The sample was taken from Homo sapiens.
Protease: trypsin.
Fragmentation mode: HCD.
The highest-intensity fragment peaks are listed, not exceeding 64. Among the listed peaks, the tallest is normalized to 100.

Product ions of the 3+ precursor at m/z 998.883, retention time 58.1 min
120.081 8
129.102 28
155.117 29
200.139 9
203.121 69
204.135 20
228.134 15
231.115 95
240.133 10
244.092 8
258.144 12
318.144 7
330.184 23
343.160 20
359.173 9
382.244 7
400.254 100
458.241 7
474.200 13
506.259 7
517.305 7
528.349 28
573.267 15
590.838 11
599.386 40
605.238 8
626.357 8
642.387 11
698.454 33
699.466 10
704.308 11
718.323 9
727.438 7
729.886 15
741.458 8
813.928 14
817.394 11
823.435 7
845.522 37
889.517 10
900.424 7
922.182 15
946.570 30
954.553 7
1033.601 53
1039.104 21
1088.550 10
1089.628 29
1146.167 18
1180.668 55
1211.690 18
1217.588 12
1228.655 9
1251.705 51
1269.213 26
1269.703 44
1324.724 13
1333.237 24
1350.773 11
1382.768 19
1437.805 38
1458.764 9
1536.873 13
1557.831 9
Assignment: VMVQDMLTGIEKLVSVAFSTFVAKPVGK
P(correct): 0.99
Modified residues: none | Calculated monoisotopic mass: 2993.6334 Da | Intensity explained: 87% | Backbone bonds with an ion: 22 of 27 | Protein: Acetyl-coenzyme A thioesterase (ACOT12, Q8WYK0) | Protein's organism: Homo sapiens | Measured neutral mass: 2993.627 Da
Peaks accounted for: 400.25 [y4], 231.12 [b2], 203.12 [a2], 1180.67 [y11], 1033.60 [y10], 1251.71 [y12], 599.39 [y6], 1437.81 [y14], 845.52 [y8], 698.45 [y7], 946.57 [y9], 1089.63 [y21^2], 528.35 [y5], 129.10 [y1-H2O], 1269.21 [y24^2], 1333.24 [y25^2], 330.18 [b3], 1039.10 [y20^2], 204.14 [y2], 343.16 [VQD internal], 1382.77 [y26^2], 1146.17 [y22^2], 1211.69 [y23^2], 228.13 [VQ internal], 729.89 [b13^2], 573.27 [b5], 922.18 [y26^3], 813.93 [b15-H2O^2], 1536.87 [y15], 1324.72 [y25-NH3^2], 474.20 [MVQD internal], 258.14 [EK internal], 1217.59 [b11], 1350.77 [y13], 817.39 [b7], 590.84 [y11^2], 704.31 [b6], 1088.55 [b10], 240.13 [EK-H2O internal], 1557.83 [b14], 1458.76 [b13], 200.14 [AK internal], 359.17 [MVQ internal], 120.08 [imm(F)], 626.36 [y12^2], 244.09 [QD internal], 900.42 [b8-H2O], 382.24 [y4-H2O], 517.31 [y10^2], 458.24 [b4]